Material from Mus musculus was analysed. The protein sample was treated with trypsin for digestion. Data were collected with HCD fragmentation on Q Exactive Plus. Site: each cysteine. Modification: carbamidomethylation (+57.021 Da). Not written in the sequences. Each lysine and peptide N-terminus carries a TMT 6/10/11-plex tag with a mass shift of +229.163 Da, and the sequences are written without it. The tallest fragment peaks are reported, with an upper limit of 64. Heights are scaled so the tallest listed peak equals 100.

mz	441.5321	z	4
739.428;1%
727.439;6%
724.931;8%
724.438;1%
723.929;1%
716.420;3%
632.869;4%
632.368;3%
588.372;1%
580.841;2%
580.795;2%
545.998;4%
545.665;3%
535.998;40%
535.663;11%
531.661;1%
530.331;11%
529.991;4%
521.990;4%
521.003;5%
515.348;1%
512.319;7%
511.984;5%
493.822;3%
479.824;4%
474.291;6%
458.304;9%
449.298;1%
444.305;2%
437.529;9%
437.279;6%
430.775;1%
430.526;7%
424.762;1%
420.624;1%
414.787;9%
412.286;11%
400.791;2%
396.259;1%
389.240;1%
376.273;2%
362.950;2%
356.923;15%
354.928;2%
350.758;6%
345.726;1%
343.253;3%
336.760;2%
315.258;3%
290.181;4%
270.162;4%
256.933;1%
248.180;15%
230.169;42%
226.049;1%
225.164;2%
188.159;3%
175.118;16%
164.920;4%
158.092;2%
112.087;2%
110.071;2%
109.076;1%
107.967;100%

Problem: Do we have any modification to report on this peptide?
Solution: No, none to report.

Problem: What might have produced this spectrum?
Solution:
- IKQSASGTKR (confidence 0.99)

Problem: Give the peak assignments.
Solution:
112.087 → imm(R-NH3)
158.092 → y1-NH3
175.118 → y1
230.169 → whole tag
315.258 → a1
343.253 → b1
345.726 → y4++
350.758 → b2++
389.240 → y5++
414.787 → b3++
424.762 → y6++
437.279 → precursor-NH3++++
437.529 → precursor-NH3++++ M+1
449.298 → b4-H2O++
458.304 → b4++
474.291 → y9+++
493.822 → b5++
515.348 → y2-NH3
530.331 → b9+++
588.372 → precursor+++

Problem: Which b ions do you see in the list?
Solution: b1, b2, b3, b4, b5 and b9.

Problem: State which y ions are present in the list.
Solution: y1, y4, y5, y6 and y9.

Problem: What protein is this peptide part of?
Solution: ATP-dependent 6-phosphofructokinase, liver type (Pfkl, P12382), residues 555 to 564; number of other genes with the same peptide: 1.

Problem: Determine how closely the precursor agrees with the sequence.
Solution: Referenced to the computed m/z of 441.5331, the error is -2.3 ppm.